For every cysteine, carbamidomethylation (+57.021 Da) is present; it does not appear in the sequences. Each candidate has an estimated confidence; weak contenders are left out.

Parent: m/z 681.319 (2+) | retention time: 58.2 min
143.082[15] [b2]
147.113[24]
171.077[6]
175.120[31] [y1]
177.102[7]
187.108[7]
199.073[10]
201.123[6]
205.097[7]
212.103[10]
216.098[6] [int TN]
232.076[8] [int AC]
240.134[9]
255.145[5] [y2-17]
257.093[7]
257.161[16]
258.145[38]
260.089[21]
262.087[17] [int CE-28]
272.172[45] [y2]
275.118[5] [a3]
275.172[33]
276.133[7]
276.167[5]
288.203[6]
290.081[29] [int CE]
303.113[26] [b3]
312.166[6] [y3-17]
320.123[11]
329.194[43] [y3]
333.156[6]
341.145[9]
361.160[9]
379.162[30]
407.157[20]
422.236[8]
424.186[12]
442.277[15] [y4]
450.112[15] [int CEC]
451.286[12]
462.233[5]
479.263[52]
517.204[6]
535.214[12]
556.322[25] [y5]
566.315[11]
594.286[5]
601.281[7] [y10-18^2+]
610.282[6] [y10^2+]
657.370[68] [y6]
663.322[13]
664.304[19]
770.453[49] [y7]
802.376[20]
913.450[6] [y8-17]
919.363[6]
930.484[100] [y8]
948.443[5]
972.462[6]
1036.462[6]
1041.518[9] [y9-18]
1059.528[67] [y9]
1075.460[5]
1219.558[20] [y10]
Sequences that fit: {"AACECLTNLGPR": 0.99}
Chemical formula: C54H92N18O19S2; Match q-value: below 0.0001; Neutral mass: 1360.623 Da

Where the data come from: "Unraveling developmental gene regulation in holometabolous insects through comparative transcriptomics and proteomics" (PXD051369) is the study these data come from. Source organism: Bombyx mori. The sample: material: whole animal; time: pupa, day 3 post-pupation; stage: pupa. The protease used was trypsin. For these measurements the instrument was Orbitrap Exploris 480 and fragmentation was done by HCD.